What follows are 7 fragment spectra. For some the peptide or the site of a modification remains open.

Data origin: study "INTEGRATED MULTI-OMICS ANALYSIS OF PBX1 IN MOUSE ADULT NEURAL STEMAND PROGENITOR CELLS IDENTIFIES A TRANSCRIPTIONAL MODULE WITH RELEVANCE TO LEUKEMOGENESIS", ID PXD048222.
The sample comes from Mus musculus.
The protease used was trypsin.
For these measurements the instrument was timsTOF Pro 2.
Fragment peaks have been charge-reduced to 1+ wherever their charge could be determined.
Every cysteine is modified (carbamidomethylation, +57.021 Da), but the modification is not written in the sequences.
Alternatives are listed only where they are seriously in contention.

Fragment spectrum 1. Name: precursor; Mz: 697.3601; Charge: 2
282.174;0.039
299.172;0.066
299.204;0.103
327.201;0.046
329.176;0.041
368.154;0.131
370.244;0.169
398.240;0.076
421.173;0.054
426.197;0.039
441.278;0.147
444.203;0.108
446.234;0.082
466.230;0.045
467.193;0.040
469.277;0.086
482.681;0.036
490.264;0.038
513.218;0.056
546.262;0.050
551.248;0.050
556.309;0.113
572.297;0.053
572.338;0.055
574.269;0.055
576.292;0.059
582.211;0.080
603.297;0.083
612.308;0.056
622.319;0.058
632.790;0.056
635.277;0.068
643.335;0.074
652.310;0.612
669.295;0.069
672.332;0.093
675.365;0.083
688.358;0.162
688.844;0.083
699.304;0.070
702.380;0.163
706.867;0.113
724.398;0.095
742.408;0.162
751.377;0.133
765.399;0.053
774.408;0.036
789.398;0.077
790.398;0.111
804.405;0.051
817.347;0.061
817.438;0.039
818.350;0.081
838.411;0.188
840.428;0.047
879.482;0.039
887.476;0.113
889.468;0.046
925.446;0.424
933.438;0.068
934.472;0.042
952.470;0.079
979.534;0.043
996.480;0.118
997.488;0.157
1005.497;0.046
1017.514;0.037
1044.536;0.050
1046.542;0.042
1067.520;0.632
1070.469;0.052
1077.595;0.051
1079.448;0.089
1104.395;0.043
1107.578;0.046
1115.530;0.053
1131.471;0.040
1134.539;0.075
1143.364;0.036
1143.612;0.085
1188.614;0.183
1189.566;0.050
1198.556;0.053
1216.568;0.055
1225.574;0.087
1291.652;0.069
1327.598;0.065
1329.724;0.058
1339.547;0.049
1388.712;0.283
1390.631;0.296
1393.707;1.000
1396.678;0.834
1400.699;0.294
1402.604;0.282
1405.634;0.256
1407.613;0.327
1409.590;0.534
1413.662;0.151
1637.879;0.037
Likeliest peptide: GIGVAASSVPM[+15.9949]NFK
Match confidence: 99%
Modifications: oxidation on M11
Precursor error: -1.1 ppm
Backbone bonds with an ion: 7 of 13
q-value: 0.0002
Protein match: Tuftelin-interacting protein 11 (Tfip11, Q9ERA6)
Residues: 762-775
Peak labels: 652.310 = y5, 751.377 = y6, 838.411 = y7, 925.446 = y8, 996.480 = y9, 1067.520 = y10, 612.308 = y12²⁺, 327.201 = b4, 398.240 = b5, 469.277 = b6, 556.309 = b7, 643.335 = b8, 742.408 = b9, 635.277 = y5-NH3, 774.408 = y7-CH4SO, 603.297 = y12-H2O²⁺, 724.398 = b9-H2O, 370.244 = a5, 441.278 = a6, 688.358 = precursor-H2O²⁺, 688.844 = precursor-NH3²⁺, 1393.707 = precursor, 299.172 = int GVAA

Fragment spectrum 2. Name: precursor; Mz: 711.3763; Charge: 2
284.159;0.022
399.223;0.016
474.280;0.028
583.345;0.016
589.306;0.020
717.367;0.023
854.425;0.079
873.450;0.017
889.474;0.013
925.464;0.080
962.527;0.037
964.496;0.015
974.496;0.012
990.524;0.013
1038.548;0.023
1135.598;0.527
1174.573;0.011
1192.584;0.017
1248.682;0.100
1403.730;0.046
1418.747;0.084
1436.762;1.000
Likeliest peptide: QALM[+15.9949]PTLEALYR
Match confidence: 60%
Peak labels: 962.527 = y8

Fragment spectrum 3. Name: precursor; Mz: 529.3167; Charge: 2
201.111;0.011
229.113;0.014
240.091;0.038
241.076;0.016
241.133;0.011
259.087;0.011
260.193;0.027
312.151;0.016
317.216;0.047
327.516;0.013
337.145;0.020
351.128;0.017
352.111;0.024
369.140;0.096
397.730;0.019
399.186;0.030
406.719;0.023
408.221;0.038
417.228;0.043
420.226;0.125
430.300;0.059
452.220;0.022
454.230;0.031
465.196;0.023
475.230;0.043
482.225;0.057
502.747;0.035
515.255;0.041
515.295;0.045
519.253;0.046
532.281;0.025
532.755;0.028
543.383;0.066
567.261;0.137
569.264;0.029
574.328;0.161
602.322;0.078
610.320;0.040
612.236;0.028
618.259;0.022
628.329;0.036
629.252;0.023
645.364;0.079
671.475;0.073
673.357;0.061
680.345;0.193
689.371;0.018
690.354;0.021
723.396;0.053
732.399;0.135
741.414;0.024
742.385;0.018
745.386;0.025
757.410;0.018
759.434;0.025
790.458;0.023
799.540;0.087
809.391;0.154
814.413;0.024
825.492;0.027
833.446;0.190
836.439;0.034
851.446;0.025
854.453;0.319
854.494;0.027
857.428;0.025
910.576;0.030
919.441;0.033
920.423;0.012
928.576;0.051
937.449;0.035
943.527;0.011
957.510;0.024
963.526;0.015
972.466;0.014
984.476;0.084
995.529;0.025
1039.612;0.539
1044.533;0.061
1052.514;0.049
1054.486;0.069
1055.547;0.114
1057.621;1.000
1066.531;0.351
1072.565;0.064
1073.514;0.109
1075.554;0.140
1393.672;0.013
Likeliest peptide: EEQKIILGK
Match confidence: 90%
Modifications: none
Precursor error: +0.9 ppm
Backbone bonds with an ion: 7 of 8
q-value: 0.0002
Protein match: Arginine and glutamate-rich protein 1 (Arglu1, Q3UL36)
Residues: 248-256
Peak labels: 317.216 = y3, 430.300 = y4, 543.383 = y5, 671.475 = y6, 799.540 = y7, 928.576 = y8, 259.087 = b2, 628.329 = b5, 741.414 = b6, 854.494 = b7, 910.576 = y8-H2O, 241.076 = b2-H2O, 369.140 = b3-H2O, 610.320 = b5-H2O, 723.396 = b6-H2O, 1057.621 = precursor

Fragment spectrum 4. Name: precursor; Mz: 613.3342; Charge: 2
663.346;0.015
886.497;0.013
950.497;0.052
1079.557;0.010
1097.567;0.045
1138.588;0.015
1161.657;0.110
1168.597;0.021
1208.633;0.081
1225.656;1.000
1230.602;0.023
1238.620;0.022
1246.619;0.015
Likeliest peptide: KFSSIQM[+15.9949]QLK
Match confidence: 90%
Modifications: oxidation on M7
Precursor error: +0.2 ppm
Backbone bonds with an ion: 4 of 9
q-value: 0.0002
Peak labels: 663.346 = y5, 950.497 = y8, 1097.567 = y9, 1079.557 = b9, 886.497 = y8-CH4SO, 1225.656 = precursor

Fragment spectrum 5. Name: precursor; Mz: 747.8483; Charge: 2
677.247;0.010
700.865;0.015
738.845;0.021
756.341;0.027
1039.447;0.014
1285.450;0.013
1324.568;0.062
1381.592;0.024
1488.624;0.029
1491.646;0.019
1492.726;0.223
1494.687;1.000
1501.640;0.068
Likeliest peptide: LGPSTGSTTETQCR
Match confidence: 60%
Peak labels: 1039.447 = y9, 1324.568 = y12, 1381.592 = y13, 738.845 = precursor-H2O²⁺, 1494.687 = precursor

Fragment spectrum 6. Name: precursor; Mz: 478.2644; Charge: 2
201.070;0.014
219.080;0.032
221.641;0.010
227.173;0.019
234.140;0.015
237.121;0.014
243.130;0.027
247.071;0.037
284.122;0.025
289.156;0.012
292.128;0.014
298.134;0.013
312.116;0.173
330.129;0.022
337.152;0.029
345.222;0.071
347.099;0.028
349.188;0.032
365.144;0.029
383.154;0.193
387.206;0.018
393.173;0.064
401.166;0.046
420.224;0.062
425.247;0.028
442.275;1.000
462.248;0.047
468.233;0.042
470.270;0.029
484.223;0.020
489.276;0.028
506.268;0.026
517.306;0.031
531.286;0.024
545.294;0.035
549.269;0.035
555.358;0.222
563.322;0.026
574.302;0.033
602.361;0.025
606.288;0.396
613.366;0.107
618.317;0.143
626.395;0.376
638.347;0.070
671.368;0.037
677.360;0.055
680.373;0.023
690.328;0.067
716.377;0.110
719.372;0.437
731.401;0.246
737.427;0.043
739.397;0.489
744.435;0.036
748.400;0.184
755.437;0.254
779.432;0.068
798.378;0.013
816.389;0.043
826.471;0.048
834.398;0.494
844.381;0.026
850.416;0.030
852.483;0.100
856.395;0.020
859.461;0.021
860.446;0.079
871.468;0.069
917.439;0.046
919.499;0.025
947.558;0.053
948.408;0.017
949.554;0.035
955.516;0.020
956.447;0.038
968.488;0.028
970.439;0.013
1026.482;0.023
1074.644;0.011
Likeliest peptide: EAEALPGLR
Match confidence: 99%
Modifications: none
Precursor error: +0.8 ppm
Backbone bonds with an ion: 6 of 8
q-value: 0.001
Protein match: Microtubule cross-linking factor 2 (Mtcl2, E1U8D0)
Residues: 645-653
Peak labels: 345.222 = y3, 442.275 = y4, 221.641 = y4²⁺, 555.358 = y5, 626.395 = y6, 755.437 = y7, 826.471 = y8, 330.129 = b3, 401.166 = b4, 425.247 = y4-NH3, 737.427 = y7-H2O, 312.116 = b3-H2O, 383.154 = b4-H2O, 955.516 = precursor

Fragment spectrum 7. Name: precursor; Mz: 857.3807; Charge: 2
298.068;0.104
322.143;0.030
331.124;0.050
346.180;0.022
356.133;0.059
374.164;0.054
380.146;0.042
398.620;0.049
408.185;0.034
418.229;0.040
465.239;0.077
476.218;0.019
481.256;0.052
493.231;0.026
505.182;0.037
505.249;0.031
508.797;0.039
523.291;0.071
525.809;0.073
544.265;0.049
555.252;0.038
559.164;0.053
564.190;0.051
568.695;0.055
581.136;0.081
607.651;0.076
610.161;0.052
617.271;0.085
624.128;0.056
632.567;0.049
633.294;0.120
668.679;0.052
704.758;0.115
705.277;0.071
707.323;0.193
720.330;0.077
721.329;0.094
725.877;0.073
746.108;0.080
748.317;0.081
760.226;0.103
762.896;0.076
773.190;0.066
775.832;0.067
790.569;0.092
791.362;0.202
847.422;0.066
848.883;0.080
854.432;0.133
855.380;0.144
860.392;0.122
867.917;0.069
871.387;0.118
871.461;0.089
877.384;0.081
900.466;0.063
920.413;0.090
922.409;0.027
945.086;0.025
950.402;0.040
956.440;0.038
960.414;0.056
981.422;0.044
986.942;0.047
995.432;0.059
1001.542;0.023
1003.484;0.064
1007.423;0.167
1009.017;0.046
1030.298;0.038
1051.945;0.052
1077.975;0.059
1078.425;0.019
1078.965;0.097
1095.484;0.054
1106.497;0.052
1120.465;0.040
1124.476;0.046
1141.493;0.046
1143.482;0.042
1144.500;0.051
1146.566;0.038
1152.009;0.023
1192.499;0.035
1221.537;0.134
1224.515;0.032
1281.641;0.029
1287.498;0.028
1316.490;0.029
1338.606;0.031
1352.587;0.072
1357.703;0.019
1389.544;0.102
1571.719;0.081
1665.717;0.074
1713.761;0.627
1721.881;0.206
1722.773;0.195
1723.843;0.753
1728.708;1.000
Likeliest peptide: YSLEDVSEASEQSNR
Match confidence: 90%
Modifications: none
Precursor error: -1.2 ppm
Backbone bonds with an ion: 7 of 14
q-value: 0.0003
Protein match: U5 small nuclear ribonucleoprotein TSSC4 (Tssc4, Q9JHE7)
Residues: 162-176
Peak labels: 633.294 = y5, 720.330 = y6, 791.362 = y7, 920.413 = y8, 1007.423 = y9, 1106.497 = y10, 1221.537 = y11, 493.231 = b4, 707.323 = b6, 346.180 = b3-H2O, 1192.499 = b11-H2O, 848.883 = precursor-NH3²⁺, 1713.761 = precursor